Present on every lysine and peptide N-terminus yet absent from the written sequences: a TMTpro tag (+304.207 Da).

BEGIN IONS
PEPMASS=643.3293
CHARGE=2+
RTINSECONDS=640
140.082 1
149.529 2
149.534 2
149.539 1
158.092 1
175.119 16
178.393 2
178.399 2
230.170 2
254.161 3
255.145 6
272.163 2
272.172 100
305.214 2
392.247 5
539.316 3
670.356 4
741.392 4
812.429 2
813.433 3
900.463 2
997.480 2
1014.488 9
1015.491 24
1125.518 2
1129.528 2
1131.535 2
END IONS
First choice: SFMAASDPR
Conf.: 0.99
Close rivals: none
Modified residues: only the fixed ones
Elemental formula: C49[13C]7H89N13[15N]2O17S
Share of listed intensity explained: 75%
Backbone bonds with an ion: 7 of 8
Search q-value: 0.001
From protein: Large ribosomal subunit protein mL58 (MRPL20, P22354)
Order taken from the database: S6-D7
Peak labels: 272.172: y(2), 175.119: y(1), 1014.488: b(7), 255.145: y(2)-17, 392.247: b(1), 670.356: b(3), 741.392: b(4), 539.316: b(2), 254.161: y(2)-18, 305.214: whole tag, 812.429: b(5), 158.092: y(1)-17

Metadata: Organism: Saccharomyces cerevisiae. The study profiles proteome and phosphoproteome changes during S-phase progression and mitotic arrest in budding yeast. Triplicate cultures were synchronized in G1 with alpha factor and released into fresh medium (harvested at 30 and 40 min, early and late S-phase) or into nocodazole (harvested at 90 min, mitotic arrest). Samples were multiplexed with TMT isobaric tags. Experimental condition: strain: W303; material: cells; genotype: wild type; medium: YEPD (yeast extract, peptone, glucose); method: TMT isobaric labelling. The digest was prepared with trypsin. Fragmentation was carried out by HCD.